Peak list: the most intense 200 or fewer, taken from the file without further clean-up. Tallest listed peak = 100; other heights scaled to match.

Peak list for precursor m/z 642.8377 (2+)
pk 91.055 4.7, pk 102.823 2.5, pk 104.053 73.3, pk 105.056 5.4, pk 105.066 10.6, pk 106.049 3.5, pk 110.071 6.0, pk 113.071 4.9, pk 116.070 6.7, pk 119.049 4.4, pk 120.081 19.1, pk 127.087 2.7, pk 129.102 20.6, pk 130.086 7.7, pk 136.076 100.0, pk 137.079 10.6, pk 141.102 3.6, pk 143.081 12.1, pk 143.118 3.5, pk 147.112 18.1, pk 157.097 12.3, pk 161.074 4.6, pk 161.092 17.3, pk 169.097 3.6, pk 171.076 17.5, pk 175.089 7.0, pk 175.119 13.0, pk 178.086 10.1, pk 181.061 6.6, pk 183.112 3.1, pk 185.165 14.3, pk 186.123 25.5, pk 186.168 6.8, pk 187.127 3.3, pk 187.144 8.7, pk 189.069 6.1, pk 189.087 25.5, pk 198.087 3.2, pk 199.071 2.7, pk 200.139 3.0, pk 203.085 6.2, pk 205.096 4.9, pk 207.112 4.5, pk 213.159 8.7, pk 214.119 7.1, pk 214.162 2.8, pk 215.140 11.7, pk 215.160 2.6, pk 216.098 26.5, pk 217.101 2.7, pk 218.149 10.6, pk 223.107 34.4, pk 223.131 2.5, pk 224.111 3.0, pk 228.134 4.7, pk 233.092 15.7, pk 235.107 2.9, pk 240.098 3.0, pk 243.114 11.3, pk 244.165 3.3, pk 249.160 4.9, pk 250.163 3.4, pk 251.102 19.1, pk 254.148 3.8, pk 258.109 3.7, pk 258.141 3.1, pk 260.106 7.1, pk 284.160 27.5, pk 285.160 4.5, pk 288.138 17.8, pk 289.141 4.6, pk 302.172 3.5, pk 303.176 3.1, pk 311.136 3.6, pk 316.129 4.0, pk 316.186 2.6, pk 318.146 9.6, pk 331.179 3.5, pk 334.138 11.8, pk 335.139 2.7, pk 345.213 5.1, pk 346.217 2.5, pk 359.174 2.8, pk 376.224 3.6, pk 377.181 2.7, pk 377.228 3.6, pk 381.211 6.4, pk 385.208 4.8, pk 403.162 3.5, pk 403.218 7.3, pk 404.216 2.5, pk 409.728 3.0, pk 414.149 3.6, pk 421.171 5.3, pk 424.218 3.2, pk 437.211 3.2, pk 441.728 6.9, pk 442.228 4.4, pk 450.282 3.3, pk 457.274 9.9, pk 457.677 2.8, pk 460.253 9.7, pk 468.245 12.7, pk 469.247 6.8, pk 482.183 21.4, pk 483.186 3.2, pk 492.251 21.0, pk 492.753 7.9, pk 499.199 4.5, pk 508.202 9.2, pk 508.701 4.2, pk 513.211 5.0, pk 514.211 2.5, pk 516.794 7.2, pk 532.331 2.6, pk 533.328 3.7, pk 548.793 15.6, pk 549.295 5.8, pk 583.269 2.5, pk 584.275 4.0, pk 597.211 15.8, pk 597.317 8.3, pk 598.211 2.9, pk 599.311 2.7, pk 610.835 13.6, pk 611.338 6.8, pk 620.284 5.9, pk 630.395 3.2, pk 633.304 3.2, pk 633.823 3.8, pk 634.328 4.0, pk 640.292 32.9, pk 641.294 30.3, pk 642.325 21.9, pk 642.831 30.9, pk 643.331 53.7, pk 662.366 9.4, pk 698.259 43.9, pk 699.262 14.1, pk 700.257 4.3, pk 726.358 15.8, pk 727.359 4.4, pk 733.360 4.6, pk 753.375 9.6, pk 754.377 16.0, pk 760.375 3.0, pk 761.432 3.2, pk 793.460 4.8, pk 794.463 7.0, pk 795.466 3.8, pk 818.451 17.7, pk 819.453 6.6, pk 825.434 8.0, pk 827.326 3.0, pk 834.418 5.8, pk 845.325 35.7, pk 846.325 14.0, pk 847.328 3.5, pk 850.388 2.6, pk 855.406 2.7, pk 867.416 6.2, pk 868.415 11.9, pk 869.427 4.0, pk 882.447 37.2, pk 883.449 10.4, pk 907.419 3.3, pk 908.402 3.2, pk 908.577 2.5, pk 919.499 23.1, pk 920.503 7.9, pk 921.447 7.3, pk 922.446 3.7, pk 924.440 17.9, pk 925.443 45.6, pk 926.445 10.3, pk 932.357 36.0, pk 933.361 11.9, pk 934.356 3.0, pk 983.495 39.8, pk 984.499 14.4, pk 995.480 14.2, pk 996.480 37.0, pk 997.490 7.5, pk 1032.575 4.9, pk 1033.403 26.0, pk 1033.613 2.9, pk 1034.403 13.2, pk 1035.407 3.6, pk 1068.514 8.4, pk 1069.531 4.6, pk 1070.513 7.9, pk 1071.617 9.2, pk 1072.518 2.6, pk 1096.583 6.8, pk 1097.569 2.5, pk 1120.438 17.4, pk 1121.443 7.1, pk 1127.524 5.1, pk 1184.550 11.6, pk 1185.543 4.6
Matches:
  STITGVEM(ox)FRK: 99%
Calculated mass: 1283.6544 Da
Mass error: +5.0 ppm
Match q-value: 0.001
Termini: one end was not made by the enzyme
What each peak is:
  104.053 immonium M
  983.495 y8
  882.447 y7
  642.831 prec(2+)
  284.160 b3-H2O
  189.087 b2
  919.499 y8-CH4SO
  492.251 y8(2+)
  129.102 y1-H2O
  120.081 immonium F
  147.112 y1
  818.451 y7-CH4SO
  171.076 b2-H2O
  161.092 a2
  726.358 y5
  548.793 y9(2+)
  984.499 y8 13C
  610.835 prec-CH4SO(2+)
  883.449 y7 13C
  460.253 y8-CH4SO(2+)
  597.317 y4
  825.434 y6
  920.503 y8-CH4SO 13C
  492.753 y8(2+) 13C
  130.086 y1-NH3
  403.218 b4
  516.794 y9-CH4SO(2+)
  441.728 y7(2+)
  1096.583 y9
  611.338 prec-CH4SO(2+) 13C
  819.453 y7-CH4SO 13C
  549.295 y9(2+) 13C
  105.056 immonium M 13C
  1032.575 y9-CH4SO
  385.208 b4-H2O
  442.228 y7(2+) 13C
  727.359 y5 13C
  634.328 prec-H2O(2+) 13C
  633.823 prec-H2O(2+)
  302.172 b3
  450.282 y3
  761.432 y6-CH4SO
  409.728 y7-CH4SO(2+)
  599.311 y10(2+)
  316.186 internal-TIT
  404.216 y6-H2O(2+)

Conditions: The sample derives from Maribacter sp. MAR_2009_72. Conditions of this sample: strain: MAR_2009_72 (DSM 29384); material: cells; medium: HaHa_100V with 0.3 g/L casamino acids; treatment: galactose; dose: 2 g/L; time: harvest at OD600 0.25. Peptides were produced with trypsin as the protease. MS2 spectra: HCD, acquired on Q Exactive HF.